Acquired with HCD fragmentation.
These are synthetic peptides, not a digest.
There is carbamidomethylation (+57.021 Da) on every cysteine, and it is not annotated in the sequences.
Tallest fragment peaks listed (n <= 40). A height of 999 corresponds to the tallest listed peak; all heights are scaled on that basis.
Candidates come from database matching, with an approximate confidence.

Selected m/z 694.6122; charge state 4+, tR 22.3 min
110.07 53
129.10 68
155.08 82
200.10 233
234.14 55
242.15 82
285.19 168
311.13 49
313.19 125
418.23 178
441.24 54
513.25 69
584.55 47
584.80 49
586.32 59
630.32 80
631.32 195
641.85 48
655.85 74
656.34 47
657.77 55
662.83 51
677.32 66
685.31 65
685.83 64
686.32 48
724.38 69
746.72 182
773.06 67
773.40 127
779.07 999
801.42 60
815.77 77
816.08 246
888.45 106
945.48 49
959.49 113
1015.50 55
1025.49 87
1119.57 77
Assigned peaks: [(234.14, "y(2) +SK"), (418.23, "y(4) +PS"), (586.32, "y(6) +PA"), (801.42, "y(9) +GSA"), (888.45, "y(10) +S"), (1025.49, "y(11) +H"), (513.25, "y(11) 2+"), (630.32, "y(13) 2+ +PH"), (1119.57, "y(23) 2+"), (746.72, "y(23) 3+"), (779.07, "y(24) 3+ +P"), (200.10, "b(3) +AGA"), (313.19, "b(4) +L"), (441.24, "b(5) +Q"), (129.10, "y(1)-H2O"), (285.19, "a(4)"), (242.15, "int LQ"), (110.07, "imm H")]
Sequence: AGALQPPASGTRVVPNPHHSGSAPAPSSK
Confidence in the match: strong
Calculated mass: 2774.4212 Da
Precursor error: -0.6 ppm
Order not fixed by the main ion series: A1-A3, P7-N16, P17-H18, G21-A23, P24-A25, P26-S27, S28-K29